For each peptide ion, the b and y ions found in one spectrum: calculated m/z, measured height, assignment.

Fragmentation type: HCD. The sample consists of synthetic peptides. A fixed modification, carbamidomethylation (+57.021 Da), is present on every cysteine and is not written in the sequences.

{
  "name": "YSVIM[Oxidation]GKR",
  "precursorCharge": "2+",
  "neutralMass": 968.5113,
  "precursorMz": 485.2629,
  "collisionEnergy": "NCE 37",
  "moz": [175.12, 251.10, 254.14, 303.21, 310.68, 350.17, 360.24, 403.73, 463.26, 507.27, 620.35, 719.42, 806.46],
  "relInt": [83, 64, 9, 8, 43, 10, 55, 22, 3, 83, 100, 47, 61],
  "annotation": ["y(1)", "b(2)", "y(4) 2+", "y(2)", "y(5) 2+", "b(3)", "y(3)", "y(7) 2+", "b(4)", "y(4)", "y(5)", "y(6)", "y(7)"]
}

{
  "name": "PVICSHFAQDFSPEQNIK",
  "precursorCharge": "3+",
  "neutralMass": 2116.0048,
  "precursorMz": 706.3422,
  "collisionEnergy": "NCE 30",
  "moz": [147.11, 197.13, 260.20, 310.21, 347.67, 364.70, 374.24, 408.22, 421.20, 456.72, 502.30, 520.75, 557.28, 578.27, 631.34, 651.80, 694.33, 695.32, 728.39, 780.88, 815.43, 824.39, 841.40, 904.41, 912.44, 960.95, 962.49, 1010.48, 1077.52, 1155.53, 1205.58, 1276.62, 1389.63, 1423.69],
  "relInt": [23, 88, 9, 15, 26, 37, 16, 9, 24, 23, 17, 14, 3, 72, 14, 5, 23, 16, 100, 12, 58, 8, 11, 20, 15, 50, 35, 17, 30, 14, 11, 18, 6, 10],
  "annotation": ["y(1)", "b(2)", "y(2)", "b(3)", "b(6) 2+", "y(6) 2+", "y(3)", "y(7) 2+", "b(7) 2+", "b(8) 2+", "y(4)", "b(9) 2+", "b(5)", "b(10) 2+", "y(5)", "b(11) 2+", "b(6)", "b(12) 2+", "y(6)", "y(13) 2+", "y(7)", "y(14) 2+", "b(7)", "y(15) 2+", "b(8)", "y(16) 2+", "y(8)", "y(17) 2+", "y(9)", "b(10)", "y(10)", "y(11)", "b(12)", "y(12)"]
}

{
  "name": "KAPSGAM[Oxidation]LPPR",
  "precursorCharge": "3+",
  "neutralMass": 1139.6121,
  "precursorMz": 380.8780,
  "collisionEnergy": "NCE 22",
  "moz": [175.12, 185.12, 200.14, 221.13, 241.66, 256.64, 272.17, 315.18, 330.16, 350.69, 369.22, 386.70, 441.25, 471.25, 482.31, 506.77, 512.28, 629.34, 659.32, 757.40, 772.40, 844.43],
  "relInt": [8, 12, 2, 1, 3, 5, 7, 7, 36, 1, 100, 2, 9, 5, 36, 1, 48, 7, 35, 1, 4, 1],
  "annotation": ["y(1)", "y(3) 2+", "b(2)", "b(5) 2+", "y(4) 2+", "b(6) 2+", "y(2)", "y(5) 2+", "b(7) 2+", "y(6) 2+", "y(3)", "b(8) 2+", "b(5)", "y(9) 2+", "y(4)", "y(10) 2+", "b(6)", "y(5)", "b(7)", "y(7)", "b(8)", "y(8)"]
}

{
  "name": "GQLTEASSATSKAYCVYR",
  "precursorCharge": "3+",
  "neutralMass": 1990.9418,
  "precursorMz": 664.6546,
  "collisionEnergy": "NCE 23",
  "moz": [175.12, 186.09, 299.17, 400.22, 523.76, 529.26, 574.28, 597.28, 600.30, 653.32, 696.83, 732.35, 796.87, 831.38, 847.40, 903.94, 909.42],
  "relInt": [2, 53, 16, 7, 1, 2, 2, 5, 2, 23, 14, 34, 35, 2, 100, 94, 1],
  "annotation": ["y(1)", "b(2)", "b(3)", "b(4)", "y(8) 2+", "b(5)", "y(9) 2+", "y(4)", "b(6)", "y(11) 2+", "y(12) 2+", "y(13) 2+", "y(14) 2+", "y(6)", "y(15) 2+", "y(16) 2+", "b(17) 2+"]
}